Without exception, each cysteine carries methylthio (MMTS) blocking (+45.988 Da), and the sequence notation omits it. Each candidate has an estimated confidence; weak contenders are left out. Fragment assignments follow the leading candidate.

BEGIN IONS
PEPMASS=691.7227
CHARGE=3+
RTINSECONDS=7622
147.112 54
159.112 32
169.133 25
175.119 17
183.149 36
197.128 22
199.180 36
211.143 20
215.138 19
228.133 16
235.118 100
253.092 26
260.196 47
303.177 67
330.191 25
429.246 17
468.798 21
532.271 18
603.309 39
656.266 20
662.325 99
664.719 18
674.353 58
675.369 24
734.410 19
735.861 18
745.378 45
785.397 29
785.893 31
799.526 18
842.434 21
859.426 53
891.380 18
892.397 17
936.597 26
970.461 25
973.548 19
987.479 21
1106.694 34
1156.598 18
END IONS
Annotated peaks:
ion	m/z
y_1	147.112
b_2	235.118
y_2	260.196
b_3-H2O	330.191
y_8++	468.798
b_15-H2O++	735.861
b_16-H2O++	785.397
b_16-H2O++ 13C	785.893
y_7	799.526
y_10	1106.694
Top hit: HPLTGGGM[+15.9949]TVGLHDVVLLIK
Est. probability: 90%
PTMs: oxidation on M8 | Calculated mass: 2072.1452 Da | Precursor error: +0.5 ppm | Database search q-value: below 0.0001 | Order not shown by the fragments: H1-P2, L3-V10, G11-L12, D14-L18

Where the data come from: The sample analysed here came from Saccharomyces cerevisiae. Proteins were digested with trypsin. Mass spectrometer used: Q Exactive.